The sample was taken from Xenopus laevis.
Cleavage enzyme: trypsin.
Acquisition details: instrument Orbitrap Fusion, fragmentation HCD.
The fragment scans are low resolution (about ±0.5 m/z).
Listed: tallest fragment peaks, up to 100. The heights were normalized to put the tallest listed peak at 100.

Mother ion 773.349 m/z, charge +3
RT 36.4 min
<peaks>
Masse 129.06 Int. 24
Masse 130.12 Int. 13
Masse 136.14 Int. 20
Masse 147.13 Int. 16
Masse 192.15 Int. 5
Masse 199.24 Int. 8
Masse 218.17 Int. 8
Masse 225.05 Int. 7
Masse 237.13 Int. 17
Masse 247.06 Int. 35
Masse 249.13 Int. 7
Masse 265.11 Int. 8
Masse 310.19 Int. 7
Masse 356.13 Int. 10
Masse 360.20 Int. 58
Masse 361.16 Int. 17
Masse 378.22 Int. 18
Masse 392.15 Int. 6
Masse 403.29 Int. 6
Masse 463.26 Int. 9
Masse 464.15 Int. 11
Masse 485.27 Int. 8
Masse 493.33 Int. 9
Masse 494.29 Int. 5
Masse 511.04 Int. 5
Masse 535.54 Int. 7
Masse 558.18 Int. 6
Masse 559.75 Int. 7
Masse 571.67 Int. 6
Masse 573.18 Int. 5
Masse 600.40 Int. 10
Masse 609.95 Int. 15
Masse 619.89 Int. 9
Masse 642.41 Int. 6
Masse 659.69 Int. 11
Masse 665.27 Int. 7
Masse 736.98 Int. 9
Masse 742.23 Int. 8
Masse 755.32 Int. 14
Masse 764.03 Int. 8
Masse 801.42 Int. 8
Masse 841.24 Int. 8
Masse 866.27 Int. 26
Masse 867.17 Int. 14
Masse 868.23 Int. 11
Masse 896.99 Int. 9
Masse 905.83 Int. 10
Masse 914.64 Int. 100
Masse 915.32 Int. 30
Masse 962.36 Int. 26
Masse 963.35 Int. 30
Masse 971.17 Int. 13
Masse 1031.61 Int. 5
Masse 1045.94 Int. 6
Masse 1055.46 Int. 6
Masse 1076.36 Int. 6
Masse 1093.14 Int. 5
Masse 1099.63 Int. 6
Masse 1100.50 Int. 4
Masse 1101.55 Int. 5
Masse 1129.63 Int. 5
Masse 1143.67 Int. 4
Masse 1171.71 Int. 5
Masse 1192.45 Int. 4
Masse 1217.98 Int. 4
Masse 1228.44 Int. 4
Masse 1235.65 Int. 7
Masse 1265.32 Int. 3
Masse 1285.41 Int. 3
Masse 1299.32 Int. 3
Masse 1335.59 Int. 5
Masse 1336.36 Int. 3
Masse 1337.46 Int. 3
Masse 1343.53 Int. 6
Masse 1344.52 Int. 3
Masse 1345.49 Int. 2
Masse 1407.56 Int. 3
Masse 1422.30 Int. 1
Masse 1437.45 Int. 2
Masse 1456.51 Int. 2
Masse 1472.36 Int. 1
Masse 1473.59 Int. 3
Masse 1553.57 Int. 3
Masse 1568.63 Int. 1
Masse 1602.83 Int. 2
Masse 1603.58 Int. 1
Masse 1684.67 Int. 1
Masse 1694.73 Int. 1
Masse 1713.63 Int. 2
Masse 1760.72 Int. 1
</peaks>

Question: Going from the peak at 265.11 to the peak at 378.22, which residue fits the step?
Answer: The match is leucine or isoleucine (L/I): gap 113.11, residue mass 113.08.

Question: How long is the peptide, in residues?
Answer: Length: 20 residues.

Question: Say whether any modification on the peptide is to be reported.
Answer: No, none.

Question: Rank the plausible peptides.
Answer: YTLIPEEEDEHPQEDTSSAK
Confidence: 99%

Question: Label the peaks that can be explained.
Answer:
147.13,y1+
218.17,y2+
392.15,y4+
493.33,y5+
962.36,y9+
1099.63,y10+
1228.44,y11+
1343.53,y12+
736.98,y13++
801.42,y14++
866.27,y15++
914.64,y16++
971.17,y17++
265.11,b2+
378.22,b3+
129.06,y1-H2O+
360.20,b3-H2O+
237.13,a2+
463.26,a4+
247.06,b2-H2O+ or y5++
609.95,y16+++ or b10++
905.83,y16-NH3++ or y16-H2O++
136.14,imm. Y
361.16,b3-H2O+ M+1
1100.50,y10+ M+1
1344.52,y12+ M+1

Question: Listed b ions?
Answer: b2 and b3.